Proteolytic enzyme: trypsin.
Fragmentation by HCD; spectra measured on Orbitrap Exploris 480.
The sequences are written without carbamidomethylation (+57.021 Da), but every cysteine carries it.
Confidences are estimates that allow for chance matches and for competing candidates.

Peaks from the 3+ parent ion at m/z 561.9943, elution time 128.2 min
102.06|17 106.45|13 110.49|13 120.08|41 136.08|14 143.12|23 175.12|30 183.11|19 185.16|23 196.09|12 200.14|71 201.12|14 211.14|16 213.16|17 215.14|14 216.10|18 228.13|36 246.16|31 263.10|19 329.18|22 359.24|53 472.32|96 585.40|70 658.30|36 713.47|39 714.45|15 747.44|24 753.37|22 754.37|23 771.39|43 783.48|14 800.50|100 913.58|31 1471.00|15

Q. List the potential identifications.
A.
  NLTAEEILSQLLLAR (confidence 99%)

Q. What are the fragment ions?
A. imm. E (102.06); y1 (175.12); LS-18 internal (183.11); a2 (200.14); LS internal (201.12); LT internal (215.14); SQ internal (216.10); b2 (228.13); y2 (246.16); b3 (329.18); y3 (359.24); y4 (472.32); y5 (585.40); b6 (658.30); y6 (713.47); b7-18 (753.37); b7-17 (754.37); b7 (771.39); y7-17 (783.48); y7 (800.50); y8 (913.58)

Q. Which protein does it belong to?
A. Dual-specificity RNA methyltransferase RlmN (rlmN, Q1MAN2, Rhizobium johnstonii), residues 157 to 171; the same sequence is also encoded elsewhere (other genes: 1).

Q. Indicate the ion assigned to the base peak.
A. m/z 800.50 is assigned as y7, that is, the last 7 residues (SQLLLAR), charge 1+.

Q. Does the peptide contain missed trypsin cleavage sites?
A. Zero.

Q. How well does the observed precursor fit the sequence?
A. With a calculated m/z of 561.9928, the error comes to +2.6 ppm.